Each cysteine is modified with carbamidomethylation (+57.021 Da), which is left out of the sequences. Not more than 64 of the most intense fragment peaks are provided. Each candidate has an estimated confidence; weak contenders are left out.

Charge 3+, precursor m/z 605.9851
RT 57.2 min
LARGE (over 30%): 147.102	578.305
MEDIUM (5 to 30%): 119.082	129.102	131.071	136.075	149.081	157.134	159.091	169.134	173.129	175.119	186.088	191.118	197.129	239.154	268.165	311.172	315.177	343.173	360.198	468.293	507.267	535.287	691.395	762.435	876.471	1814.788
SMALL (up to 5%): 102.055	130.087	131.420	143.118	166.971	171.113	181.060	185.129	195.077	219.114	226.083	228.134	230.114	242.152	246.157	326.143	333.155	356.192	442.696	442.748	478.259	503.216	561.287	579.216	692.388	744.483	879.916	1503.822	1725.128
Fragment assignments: 175.119 [y1], 246.157 [y2], 360.198 [y3], 507.267 [y4], 578.305 [y5], 691.395 [y6], 762.435 [y7], 876.471 [y8], 242.152 [b3], 356.192 [b4], 343.173 [y3-NH3], 561.287 [y5-NH3], 535.287 [b6-NH3], 268.165 [internal PVA], 311.172 [internal NPV], 333.155 [internal AFN], 102.055 [E immonium]
ID: AGLNPVASTENAIAFNAR
How sure: very strong
Mass error: +3.3 ppm
Intensity explained: 44%
Observed mass: 1814.933 Da
Order not shown by the fragments: A1-L3, P5-E10

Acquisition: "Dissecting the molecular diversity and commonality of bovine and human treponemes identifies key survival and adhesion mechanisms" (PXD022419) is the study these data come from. Conditions of this sample: material: cell pellet. Proteolytic enzyme: trypsin. Acquisition was done on Q Exactive.